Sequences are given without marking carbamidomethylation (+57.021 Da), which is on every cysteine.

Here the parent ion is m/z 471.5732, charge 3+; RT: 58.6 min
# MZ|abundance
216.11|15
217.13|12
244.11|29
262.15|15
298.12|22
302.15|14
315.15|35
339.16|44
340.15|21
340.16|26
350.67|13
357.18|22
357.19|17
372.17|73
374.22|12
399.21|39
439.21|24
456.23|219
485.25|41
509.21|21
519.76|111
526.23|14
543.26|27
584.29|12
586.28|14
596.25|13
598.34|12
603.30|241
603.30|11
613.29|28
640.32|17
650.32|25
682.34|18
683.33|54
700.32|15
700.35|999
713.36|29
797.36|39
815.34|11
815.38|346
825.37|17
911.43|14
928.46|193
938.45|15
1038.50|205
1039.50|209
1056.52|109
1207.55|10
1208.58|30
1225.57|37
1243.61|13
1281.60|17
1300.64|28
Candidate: LGWQIDPFGHSR [50%]; IGWQIDPFGHSR [50%]
Neutral mass: 1411.698 Da
Peak labels, taking the likeliest candidate:
ion	m/z
int(GW-CO)	216.11
int(GW)	244.11
y2	262.15
y5++	302.15
int(WQ)	315.15
int(QID)	357.18
b3	357.19
int(GWQ)	372.17
y3	399.21
y4-NH3	439.21
y4	456.23
b4	485.25
y9-H2O++	519.76
int(WQID)	543.26
y5-NH3	586.28
b5	598.34
y5	603.30
y10-NH3++	613.29
y11++	650.32
y6-H2O	682.34
y6-NH3	683.33
y6	700.35
b6	713.36
y7	815.38
y8-NH3	911.43
y8	928.46
y9-H2O	1038.50
y9-NH3	1039.50
y9	1056.52
y10-NH3	1225.57
y11-H2O	1281.60

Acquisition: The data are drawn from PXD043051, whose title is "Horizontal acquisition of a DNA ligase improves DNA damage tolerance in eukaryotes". The sample originates from Adineta vaga. Sample conditions: material: whole animal soluble protein extract. Cleavage enzyme: trypsin. Acquisition instrument: timsTOF Pro.